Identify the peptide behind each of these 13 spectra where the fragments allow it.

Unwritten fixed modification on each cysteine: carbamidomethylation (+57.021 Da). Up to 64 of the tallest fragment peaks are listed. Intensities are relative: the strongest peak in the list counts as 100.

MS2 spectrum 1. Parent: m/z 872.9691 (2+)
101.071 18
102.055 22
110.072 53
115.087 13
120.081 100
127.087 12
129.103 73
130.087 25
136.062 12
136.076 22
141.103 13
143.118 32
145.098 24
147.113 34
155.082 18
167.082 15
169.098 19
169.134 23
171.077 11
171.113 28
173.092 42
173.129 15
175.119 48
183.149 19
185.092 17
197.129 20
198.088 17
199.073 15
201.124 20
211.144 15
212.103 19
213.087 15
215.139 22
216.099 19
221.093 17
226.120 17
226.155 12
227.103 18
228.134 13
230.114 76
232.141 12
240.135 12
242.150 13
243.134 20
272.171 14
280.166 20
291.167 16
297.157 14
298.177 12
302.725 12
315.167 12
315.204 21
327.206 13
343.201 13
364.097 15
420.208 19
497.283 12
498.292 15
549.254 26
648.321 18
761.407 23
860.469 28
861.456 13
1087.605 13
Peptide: TAGLESVQVVLVEEGSK (99%)
PTMs: none
Share of listed intensity explained: 41%
Cleavages seen: 11 of 16
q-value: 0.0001
Organism: Neurospora crassa
Measured neutral mass: 1743.924 Da
Annotated peaks:
b3: 230.114
y1-18: 129.103
b2: 173.092
y1: 147.113
y8: 860.469
y5: 549.254
y1-17: 130.087
a2: 145.098
y7: 761.407
immonium E: 102.055
a4: 315.204
y4: 420.208
b3-18: 212.103
y6: 648.321
immonium Q: 101.071
b2-18: 155.082
y3: 291.167
SVQ-18 internal: 297.157
VQV internal: 327.206
y10: 1087.605
b4: 343.201
AGL internal: 242.150
SVQ internal: 315.167

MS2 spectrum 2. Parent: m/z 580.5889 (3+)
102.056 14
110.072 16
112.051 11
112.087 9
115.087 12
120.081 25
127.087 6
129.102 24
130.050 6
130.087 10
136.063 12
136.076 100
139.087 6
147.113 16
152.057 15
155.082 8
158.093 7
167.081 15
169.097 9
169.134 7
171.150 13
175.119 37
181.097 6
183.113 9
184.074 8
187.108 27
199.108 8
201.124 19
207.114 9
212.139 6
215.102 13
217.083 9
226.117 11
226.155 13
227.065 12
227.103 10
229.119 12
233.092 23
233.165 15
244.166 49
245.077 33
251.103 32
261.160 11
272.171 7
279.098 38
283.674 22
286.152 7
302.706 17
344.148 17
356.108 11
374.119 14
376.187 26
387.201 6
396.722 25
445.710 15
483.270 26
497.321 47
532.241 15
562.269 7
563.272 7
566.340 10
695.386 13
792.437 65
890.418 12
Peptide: YDVEDEVPES[Phospho]PPKR (90%)
PTMs: phosphorylation on S10
Share of listed intensity explained: 43%
Cleavages seen: 4 of 13
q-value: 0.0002
Organism: Neurospora crassa
Measured neutral mass: 1738.745 Da
Annotated peaks:
immonium Y: 136.076
y7-98: 792.437
y4: 497.321
b2: 279.098
y1: 175.119
a2: 251.103
y7-98(2+): 396.722
y5-98(2+): 283.674
DVE internal: 344.148
y7(2+): 445.710
EDE internal: 374.119
immonium E: 102.056
y6-98: 695.386
y7: 890.418
EDE-18 internal: 356.108
y5-98: 566.340
immonium R-17: 112.087
y1-17: 158.093

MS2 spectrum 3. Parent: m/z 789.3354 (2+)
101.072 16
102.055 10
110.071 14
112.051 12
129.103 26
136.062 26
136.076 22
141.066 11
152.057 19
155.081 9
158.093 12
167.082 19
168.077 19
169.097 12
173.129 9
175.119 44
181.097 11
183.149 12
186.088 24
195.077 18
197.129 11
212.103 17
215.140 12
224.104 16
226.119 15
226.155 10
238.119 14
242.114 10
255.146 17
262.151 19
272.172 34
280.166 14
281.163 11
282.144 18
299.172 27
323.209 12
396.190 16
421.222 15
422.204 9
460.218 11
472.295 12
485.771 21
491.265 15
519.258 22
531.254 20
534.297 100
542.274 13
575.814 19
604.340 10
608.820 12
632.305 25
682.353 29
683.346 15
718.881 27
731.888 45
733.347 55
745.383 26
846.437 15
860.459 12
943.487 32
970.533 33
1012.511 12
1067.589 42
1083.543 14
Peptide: QGLAS[Phospho]PITTAES[Phospho]SR (85%) or QGLAS[Phospho]PITTAESS[Phospho]R (15%)
PTMs: phosphorylation on S5 and phosphorylation on S12
Share of listed intensity explained: 28%
Cleavages seen: 4 of 13
Organism: Neurospora crassa
Measured neutral mass: 1576.656 Da
Annotated peaks for the first candidate:
y7-98: 733.347
y1: 175.119
y9-98: 943.487
b3: 299.172
y6-98: 632.305
b2: 186.088
y5-98: 531.254
b2-18: 168.077
y2: 262.151
b3-17: 282.144
a1: 101.072
y8-98: 846.437
a2: 158.093
y4-98: 460.218
b3-18: 281.163
immonium E: 102.055

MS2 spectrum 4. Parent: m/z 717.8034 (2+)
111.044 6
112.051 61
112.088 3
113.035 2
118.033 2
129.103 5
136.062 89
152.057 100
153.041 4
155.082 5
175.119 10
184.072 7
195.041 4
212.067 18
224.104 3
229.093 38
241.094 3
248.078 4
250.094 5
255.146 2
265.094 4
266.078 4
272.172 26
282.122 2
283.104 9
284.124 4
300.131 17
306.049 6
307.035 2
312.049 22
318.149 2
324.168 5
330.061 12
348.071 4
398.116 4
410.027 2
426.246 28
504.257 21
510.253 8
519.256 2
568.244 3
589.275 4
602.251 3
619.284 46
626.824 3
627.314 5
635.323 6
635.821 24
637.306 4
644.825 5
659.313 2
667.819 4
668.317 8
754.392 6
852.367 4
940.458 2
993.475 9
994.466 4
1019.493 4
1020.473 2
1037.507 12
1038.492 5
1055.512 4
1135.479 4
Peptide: NNAPGEGTTS[Phospho]PGPR (70%) or NNAPGEGT[Phospho]TSPGPR (15%) or NNAPGEGTT[Phospho]SPGPR (10%)
Organism: Neurospora crassa
Measured neutral mass: 1433.592 Da
Annotated peaks for the first candidate:
b2: 229.093
y4: 426.246
y2: 272.172
b2-17: 212.067
b3: 300.131
y11-98: 1037.507
y1: 175.119
b3-17: 283.104
y8-98: 754.392
PGE internal: 284.124
y11: 1135.479
y8: 852.367
y11(2+): 568.244
immonium R-17: 112.088
y2-17: 255.146
y10-98: 940.458
y11-98(2+): 519.256
b3-18: 282.122

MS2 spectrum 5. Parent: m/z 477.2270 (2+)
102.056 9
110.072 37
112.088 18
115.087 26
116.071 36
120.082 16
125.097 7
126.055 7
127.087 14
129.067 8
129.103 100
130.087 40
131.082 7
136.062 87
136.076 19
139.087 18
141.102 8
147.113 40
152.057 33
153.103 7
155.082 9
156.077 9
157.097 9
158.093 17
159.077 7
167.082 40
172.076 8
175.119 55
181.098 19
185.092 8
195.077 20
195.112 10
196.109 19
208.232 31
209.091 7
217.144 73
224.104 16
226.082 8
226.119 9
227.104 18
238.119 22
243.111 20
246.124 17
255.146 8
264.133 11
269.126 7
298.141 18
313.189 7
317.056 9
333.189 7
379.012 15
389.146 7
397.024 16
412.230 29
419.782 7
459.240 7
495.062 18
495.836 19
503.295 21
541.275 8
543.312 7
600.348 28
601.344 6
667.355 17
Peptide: AT[Phospho]TPGLTGR (50%) or ATT[Phospho]PGLTGR (40%)
Organism: Neurospora crassa
Measured neutral mass: 952.439 Da
Annotated peaks for the first candidate:
y1: 175.119
y6: 600.348
y5: 503.295
immonium R-17: 112.088
y1-17: 158.093
b2-98: 155.082
y3: 333.189

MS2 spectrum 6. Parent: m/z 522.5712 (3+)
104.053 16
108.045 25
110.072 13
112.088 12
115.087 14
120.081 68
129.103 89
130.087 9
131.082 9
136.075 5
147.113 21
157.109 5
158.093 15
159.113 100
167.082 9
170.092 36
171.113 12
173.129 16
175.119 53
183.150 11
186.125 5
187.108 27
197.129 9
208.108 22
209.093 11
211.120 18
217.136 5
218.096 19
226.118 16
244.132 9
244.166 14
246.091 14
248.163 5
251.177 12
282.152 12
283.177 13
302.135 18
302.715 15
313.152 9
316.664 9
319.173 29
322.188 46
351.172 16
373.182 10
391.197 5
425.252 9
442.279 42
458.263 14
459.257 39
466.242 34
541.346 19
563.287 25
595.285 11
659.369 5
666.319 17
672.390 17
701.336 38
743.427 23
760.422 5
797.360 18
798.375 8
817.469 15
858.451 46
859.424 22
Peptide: DKFSLSASS[Phospho]PFGSR (45%) or DKFSLS[Phospho]ASSPFGSR (30%) or DKFSLSAS[Phospho]SPFGSR (15%) or DKFS[Phospho]LSASSPFGSR (10%)
Organism: Neurospora crassa
Measured neutral mass: 1564.692 Da
Annotated peaks for the first candidate:
immonium F: 120.081
y1: 175.119
y4: 466.242
y3: 319.173
y5: 563.287
b2-18: 226.118
y1-17: 158.093
y5(2+): 282.152
immonium R-17: 112.088
b3-18: 373.182
b2: 244.132
y6-98(2+): 316.664
b3: 391.197
y1-18: 157.109

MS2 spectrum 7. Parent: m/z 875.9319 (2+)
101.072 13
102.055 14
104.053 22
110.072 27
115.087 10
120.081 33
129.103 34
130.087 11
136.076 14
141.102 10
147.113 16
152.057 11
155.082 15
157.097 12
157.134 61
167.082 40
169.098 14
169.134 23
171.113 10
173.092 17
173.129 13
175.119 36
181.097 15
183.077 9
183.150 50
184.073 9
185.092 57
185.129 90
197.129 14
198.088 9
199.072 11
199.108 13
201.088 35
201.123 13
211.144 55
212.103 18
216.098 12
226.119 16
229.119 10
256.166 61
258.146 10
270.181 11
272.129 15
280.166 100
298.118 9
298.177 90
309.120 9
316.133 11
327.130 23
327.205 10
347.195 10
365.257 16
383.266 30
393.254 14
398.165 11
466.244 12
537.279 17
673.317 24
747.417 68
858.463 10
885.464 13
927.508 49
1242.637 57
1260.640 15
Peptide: LPSIPSMPT[Phospho]PIAGSFR (90%) or LPSIPS[Phospho]MPTPIAGSFR (10%)
PTMs: phosphorylation on T9
Share of listed intensity explained: 41%
Cleavages seen: 6 of 15
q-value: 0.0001
Organism: Neurospora crassa
Measured neutral mass: 1749.849 Da
Annotated peaks for the first candidate:
b3-18: 280.166
b3: 298.177
y7: 747.417
y12-98: 1242.637
b2: 211.144
a2: 183.150
y9-98: 927.508
y1: 175.119
immonium F: 120.081
immonium M: 104.053
y5: 537.279
b4-18: 393.254
AGS internal: 216.098
y4: 466.244
PSM internal: 316.133
a3: 270.181
AGS-18 internal: 198.088

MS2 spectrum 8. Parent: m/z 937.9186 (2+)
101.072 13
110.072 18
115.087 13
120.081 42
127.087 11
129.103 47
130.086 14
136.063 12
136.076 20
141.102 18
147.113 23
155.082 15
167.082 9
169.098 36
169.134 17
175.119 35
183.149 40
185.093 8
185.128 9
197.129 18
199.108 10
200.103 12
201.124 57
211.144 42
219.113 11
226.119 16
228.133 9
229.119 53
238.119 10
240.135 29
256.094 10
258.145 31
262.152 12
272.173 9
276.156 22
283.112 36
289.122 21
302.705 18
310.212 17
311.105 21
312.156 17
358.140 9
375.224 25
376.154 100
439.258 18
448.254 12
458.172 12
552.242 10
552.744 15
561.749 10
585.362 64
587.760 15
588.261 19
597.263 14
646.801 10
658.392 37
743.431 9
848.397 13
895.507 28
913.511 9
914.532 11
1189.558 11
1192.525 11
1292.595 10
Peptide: DIM[Oxidation]YFTDDDGTPLVEK (99%)
PTMs: oxidation on M3
Share of listed intensity explained: 44%
Cleavages seen: 8 of 15
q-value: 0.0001
Organism: Neurospora crassa
Measured neutral mass: 1873.823 Da
Annotated peaks:
b3: 376.154
y5: 585.362
a2: 201.124
b2: 229.119
y1-18: 129.103
immonium F: 120.081
y2-18: 258.145
y3: 375.224
y1: 147.113
y2: 276.156
immonium Y: 136.076
PLVE internal: 439.258
b3-64: 312.156
PLV internal: 310.212
y1-17: 130.086
M[Oxidation]YF internal: 458.172
y11: 1189.558
b3-18: 358.140
y7: 743.431

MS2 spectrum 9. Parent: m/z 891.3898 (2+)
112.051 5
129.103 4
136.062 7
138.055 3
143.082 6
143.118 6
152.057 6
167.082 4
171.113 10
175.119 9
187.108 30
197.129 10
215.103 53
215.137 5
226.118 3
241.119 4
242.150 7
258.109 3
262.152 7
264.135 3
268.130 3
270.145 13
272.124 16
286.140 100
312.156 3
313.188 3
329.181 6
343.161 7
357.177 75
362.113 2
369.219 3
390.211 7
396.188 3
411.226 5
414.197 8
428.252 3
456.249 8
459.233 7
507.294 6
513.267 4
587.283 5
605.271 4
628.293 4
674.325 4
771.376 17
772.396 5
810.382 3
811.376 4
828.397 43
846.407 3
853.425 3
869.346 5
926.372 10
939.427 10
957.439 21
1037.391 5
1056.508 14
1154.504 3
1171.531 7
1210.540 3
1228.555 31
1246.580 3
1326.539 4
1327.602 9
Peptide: DVAAVGDVEGPSQS[Phospho]QSR (95%)
PTMs: phosphorylation on S14
Share of listed intensity explained: 77%
Cleavages seen: 11 of 16
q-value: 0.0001
Organism: Neurospora crassa
Measured neutral mass: 1780.765 Da
Annotated peaks:
b3: 286.140
b4: 357.177
b2: 215.103
y8-98: 828.397
y12-98: 1228.555
a2: 187.108
y9-98: 957.439
y7-98: 771.376
VGD internal: 272.124
y10-98: 1056.508
VA internal: 171.113
y8: 926.372
y1: 175.119
b5: 456.249
y3: 390.211
y2: 262.152
AVGD internal: 343.161
VAA internal: 242.150
y4-98: 459.233
y11-98: 1171.531
VA-28 internal: 143.118
AA internal: 143.082
a4: 329.181
y7: 869.346
y5-98: 587.283
b7: 628.293
b6: 513.267
y12: 1326.539
y6-98: 674.325
b3-18: 268.130
a5: 428.252

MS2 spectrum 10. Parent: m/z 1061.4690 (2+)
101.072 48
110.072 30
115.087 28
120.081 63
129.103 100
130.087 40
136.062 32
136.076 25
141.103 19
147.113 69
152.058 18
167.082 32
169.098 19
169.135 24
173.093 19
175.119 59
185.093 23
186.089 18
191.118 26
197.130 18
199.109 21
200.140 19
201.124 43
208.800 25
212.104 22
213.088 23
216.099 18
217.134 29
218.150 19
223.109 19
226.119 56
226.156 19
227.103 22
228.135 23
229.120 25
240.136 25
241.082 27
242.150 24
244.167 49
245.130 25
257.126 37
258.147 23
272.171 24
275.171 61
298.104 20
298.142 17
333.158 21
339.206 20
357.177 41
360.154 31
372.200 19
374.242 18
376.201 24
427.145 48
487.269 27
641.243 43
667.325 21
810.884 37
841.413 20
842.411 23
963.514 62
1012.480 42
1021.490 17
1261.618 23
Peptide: AFGGAPFDGSDRSQT[Phospho]SSVGAK (20%) or AFGGAPFDGSDRS[Phospho]QTSSVGAK (20%) or AFGGAPFDGSDRSQTS[Phospho]SVGAK (20%) or AFGGAPFDGS[Phospho]DRSQTSSVGAK (15%)
Measured neutral mass: 2120.923 Da
Annotated peaks for the first candidate:
y1-18: 129.103
y1: 147.113
immonium F: 120.081
y3: 275.171
GAP internal: 226.119
immonium Q: 101.072
y2-17: 201.124
precursor-98(2+): 1012.480
y1-17: 130.087
y16-98(2+): 810.884
PFD internal: 360.154
a2: 191.118
y13-98: 1261.618
y3-17: 258.147
VGA internal: 228.135
b4: 333.158
RSQ internal: 372.200
y2: 218.150
y2-18: 200.140
GGA internal: 186.089
y4: 374.242

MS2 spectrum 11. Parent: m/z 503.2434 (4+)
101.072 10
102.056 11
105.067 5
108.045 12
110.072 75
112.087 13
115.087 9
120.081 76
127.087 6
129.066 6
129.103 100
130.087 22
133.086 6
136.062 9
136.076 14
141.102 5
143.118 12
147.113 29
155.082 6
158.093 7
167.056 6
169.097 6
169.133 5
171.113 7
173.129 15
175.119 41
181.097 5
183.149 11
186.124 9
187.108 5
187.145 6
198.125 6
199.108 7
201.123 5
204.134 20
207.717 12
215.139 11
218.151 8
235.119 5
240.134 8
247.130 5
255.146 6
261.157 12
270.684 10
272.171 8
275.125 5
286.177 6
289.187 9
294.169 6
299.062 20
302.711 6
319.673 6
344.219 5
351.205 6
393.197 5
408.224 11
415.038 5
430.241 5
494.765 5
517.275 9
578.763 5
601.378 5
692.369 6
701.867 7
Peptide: S[Phospho]QSKPPHARPTPESSAPR (45%) or SQS[Phospho]KPPHARPTPESSAPR (25%) or SQSKPPHARPT[Phospho]PESSAPR (20%)
Organism: Neurospora crassa
Measured neutral mass: 2008.944 Da
Annotated peaks for the first candidate:
immonium H: 110.072
y1: 175.119
immonium R-17: 112.087
immonium E: 102.056
immonium Q: 101.072
y5: 517.275
y2: 272.171
y1-17: 158.093
y13(2+): 701.867
y2-17: 255.146
y4: 430.241

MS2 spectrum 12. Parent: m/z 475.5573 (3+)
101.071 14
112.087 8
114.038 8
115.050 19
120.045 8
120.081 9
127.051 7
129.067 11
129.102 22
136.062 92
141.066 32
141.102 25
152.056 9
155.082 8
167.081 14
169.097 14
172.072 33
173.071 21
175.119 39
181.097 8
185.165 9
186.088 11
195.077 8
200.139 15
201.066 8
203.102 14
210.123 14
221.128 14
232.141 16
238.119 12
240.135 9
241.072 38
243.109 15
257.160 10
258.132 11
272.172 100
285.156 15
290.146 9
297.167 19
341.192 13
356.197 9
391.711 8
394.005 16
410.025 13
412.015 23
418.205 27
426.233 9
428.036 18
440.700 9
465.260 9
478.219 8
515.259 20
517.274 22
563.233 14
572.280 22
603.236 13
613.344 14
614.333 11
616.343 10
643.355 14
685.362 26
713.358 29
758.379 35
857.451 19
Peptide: GGAGNIVDSSKS[Phospho]PR (90%)
PTMs: phosphorylation on S12
Share of listed intensity explained: 25%
Cleavages seen: 6 of 13
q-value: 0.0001
Organism: Neurospora crassa
Measured neutral mass: 1423.650 Da
Annotated peaks:
y2: 272.172
y1: 175.119
y7-98: 758.379
b2: 115.050
y8-98: 857.451
GNI internal: 285.156
b4: 243.109
y6-98: 643.355
y3-98: 341.192
b3: 186.088
immonium R-17: 112.087
y8(2+): 478.219

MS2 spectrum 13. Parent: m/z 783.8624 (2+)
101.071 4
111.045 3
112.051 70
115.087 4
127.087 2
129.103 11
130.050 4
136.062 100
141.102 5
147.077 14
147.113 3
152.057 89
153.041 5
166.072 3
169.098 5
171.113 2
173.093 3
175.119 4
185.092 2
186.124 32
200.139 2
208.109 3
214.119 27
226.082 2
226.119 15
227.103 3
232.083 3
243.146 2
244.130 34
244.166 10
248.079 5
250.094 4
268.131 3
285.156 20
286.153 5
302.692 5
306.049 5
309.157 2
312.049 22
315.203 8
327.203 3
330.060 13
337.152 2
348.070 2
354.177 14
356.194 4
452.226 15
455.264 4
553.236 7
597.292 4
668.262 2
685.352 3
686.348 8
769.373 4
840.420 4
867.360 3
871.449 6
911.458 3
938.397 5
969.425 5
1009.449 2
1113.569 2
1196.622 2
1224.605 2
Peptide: NVAATTAAAQDGAT[Phospho]PK (99%)
PTMs: phosphorylation on T14
Share of listed intensity explained: 30%
Cleavages seen: 10 of 15
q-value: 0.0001
Organism: Neurospora crassa
Measured neutral mass: 1565.710 Da
Annotated peaks:
AAT internal: 244.130
a2: 186.124
b2: 214.119
b3: 285.156
AAT-18 internal: 226.119
y1-18: 129.103
y2: 244.166
y5: 553.236
y9: 938.397
b4: 356.194
y9-98: 840.420
y5-98: 455.264
immonium Q: 101.071
y10-98: 911.458
y1: 147.113
y3-98: 327.203
b3-17: 268.131
y8: 867.360
y10: 1009.449
y12-98: 1113.569
y6: 668.262

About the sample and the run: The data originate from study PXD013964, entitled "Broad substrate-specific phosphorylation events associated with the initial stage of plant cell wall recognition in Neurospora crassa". Organism: Neurospora crassa. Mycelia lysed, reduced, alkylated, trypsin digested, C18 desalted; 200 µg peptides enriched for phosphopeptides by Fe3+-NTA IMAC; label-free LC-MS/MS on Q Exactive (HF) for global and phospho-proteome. enzyme=trypsin.